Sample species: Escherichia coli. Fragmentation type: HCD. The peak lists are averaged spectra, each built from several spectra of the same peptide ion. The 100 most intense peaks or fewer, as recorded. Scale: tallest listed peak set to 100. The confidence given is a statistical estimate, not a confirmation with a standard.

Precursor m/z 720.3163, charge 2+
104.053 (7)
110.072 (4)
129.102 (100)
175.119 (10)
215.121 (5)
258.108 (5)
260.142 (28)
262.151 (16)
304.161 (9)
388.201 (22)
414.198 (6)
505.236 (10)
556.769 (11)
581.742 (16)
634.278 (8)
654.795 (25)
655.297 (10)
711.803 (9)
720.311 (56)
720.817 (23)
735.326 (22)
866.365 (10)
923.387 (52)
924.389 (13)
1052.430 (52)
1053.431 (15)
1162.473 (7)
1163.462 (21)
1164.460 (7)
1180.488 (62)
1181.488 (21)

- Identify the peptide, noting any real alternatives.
  MKQEGMTENESR - 99%

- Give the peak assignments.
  {"1180.49": "y10", "720.31": "parent++", "923.39": "y8", "1052.43": "y9", "260.14": "b2", "654.80": "y11++", "720.82": "parent++ 13C", "735.33": "y6", "388.20": "b3", "1163.46": "y10-NH3", "1181.49": "y10 13C", "581.74": "y10-H2O++", "262.15": "y2", "1053.43": "y9 13C", "924.39": "y8 13C", "175.12": "y1", "866.37": "y7", "505.24": "y4", "655.30": "y11++ 13C", "711.80": "parent-NH3++", "634.28": "y5", "104.05": "immonium M", "1162.47": "y10-H2O", "1164.46": "y10-NH3 13C", "258.11": "internal QE"}

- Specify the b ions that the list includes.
  b2 and b3.